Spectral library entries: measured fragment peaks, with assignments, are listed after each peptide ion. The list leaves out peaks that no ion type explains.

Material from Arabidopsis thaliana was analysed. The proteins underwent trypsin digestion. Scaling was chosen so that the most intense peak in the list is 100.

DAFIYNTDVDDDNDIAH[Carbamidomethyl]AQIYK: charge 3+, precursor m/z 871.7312
159.076 18 a2
187.070 32 b2
216.097 16 internal-NT
278.114 12 internal-YN
310.176 21 y2
334.139 100 b3
447.224 12 b4
622.354 17 y5
816.433 27 y6
887.471 20 y7
894.905 12 y15++
945.431 12 y16++
945.934 17 y16++ M+1
993.940 14 y17-NH3++
1000.552 14 y8
1002.455 21 y17++
1075.470 11 y18-NH3++
1083.978 27 y18++
1574.703 18 y13
Conf.: strong, 90%

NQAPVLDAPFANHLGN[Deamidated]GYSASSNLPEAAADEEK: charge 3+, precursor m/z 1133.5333
169.133 13 internal-PV-CO
197.128 12 internal-PV
226.082 45 b2-NH3
243.108 100 b2
296.135 6 y5++
297.119 21 b3-NH3
298.138 6 internal-PEA
314.146 64 b3
387.188 7 y3-H2O
405.197 7 y3
425.239 16 internal-PVLD
496.276 10 internal-PVLDA
520.224 13 y4
555.241 8 internal-PEAAAD
591.261 17 y5
662.299 17 y6
733.337 20 y7
941.422 7 y9-H2O
959.431 81 y9
1072.508 11 y10
1273.588 7 y12
1295.587 16 y25++
1331.105 12 y26++
1360.618 8 y13
1388.621 7 y27++
1445.162 8 y28++
1518.684 7 y15
1534.710 8 y30-NH3++
1543.222 26 y30++
1578.741 6 y31++
1738.771 14 y17
1910.816 6 y19
Conf.: strong, 90%